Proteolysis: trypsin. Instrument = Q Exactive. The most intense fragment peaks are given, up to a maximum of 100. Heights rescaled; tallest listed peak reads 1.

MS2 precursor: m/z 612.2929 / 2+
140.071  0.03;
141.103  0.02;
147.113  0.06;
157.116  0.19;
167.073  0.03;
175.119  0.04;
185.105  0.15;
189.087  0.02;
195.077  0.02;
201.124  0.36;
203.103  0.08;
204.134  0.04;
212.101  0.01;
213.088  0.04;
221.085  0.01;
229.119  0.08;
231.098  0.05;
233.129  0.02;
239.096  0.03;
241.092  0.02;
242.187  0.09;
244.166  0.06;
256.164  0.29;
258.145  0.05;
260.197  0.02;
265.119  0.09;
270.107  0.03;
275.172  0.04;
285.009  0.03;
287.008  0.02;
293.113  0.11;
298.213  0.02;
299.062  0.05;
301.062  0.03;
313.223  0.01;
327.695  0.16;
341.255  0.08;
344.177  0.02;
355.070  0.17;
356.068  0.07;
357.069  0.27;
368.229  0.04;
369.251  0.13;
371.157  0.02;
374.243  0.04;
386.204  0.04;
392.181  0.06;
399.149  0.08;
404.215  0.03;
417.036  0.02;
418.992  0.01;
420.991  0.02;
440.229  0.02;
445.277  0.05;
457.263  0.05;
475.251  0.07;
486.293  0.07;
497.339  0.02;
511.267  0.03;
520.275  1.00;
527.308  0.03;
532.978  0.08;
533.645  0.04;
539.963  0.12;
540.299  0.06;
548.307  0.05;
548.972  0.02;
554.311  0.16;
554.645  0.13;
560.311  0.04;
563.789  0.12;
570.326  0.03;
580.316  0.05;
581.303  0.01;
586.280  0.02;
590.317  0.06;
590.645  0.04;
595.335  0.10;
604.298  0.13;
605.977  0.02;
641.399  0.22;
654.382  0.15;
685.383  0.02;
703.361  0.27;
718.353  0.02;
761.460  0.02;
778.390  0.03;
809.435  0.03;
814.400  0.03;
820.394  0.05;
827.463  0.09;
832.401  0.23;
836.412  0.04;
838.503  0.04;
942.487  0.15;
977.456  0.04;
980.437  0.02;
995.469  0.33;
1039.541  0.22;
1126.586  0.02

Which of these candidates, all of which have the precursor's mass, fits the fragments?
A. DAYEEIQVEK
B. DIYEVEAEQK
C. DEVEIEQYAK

Choice B, DIYEVEAEQK. b and y ions that find a matching peak: 1 for A, 10 for B and 2 for C.

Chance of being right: 0.99
Ions assigned:
  147.113 y1
  275.172 y2
  404.215 y3
  475.251 y4
  604.298 y5
  703.361 y6
  832.401 y7
  995.469 y8
  229.119 b2
  392.181 b3
  258.145 y2-NH3
  386.204 y3-H2O
  586.280 y5-H2O
  814.400 y7-H2O
  977.456 y8-H2O
  201.124 a2